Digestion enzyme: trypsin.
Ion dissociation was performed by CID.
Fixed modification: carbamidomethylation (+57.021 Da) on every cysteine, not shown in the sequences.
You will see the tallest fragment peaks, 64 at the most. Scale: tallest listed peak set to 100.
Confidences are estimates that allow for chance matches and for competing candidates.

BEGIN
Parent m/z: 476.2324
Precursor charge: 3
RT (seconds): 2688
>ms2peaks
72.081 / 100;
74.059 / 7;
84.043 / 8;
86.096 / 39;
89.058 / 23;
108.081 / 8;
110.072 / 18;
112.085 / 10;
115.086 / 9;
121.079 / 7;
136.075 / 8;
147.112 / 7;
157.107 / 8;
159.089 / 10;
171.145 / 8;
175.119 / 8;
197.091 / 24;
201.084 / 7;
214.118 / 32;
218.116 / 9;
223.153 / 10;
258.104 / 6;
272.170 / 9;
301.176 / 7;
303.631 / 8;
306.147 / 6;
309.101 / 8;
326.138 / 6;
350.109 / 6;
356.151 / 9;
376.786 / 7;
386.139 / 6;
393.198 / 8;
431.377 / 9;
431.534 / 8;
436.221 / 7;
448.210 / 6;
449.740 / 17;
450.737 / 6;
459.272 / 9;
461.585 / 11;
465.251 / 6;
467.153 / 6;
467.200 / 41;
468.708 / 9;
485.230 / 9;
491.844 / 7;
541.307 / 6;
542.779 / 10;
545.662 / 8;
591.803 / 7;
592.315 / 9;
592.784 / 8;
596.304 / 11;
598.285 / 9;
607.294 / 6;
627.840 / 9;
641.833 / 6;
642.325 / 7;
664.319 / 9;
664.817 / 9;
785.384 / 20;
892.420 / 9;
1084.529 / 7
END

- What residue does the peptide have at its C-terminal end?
  Lysine (K)

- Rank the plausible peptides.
  VNEWIDEGHLSK [0.90]

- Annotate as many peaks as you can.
  147.112 = y1 +K; 74.059 = y1++; 541.307 = y5; 785.384 = y7 +DE; 393.198 = y7++; 449.740 = y8++ +I; 1084.529 = y9 +W; 542.779 = y9++; 607.294 = y10++ +E; 664.319 = y11++ +N; 214.118 = b2 +VN; 642.325 = b5 +EWI; 598.285 = y10-H2O++; 197.091 = b2-NH3; 326.138 = b3-NH3; 72.081 = immonium V; 84.043 = immonium E-H2O; 86.096 = immonium L/I; 110.072 = immonium H; 159.089 = immonium W; 664.817 = y11++ M+1

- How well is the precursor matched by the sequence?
  With a calculated m/z of 476.2369, the error comes to -9.4 ppm.

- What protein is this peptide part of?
  Patatin (rssA, I3RBH0), residues 262 to 273.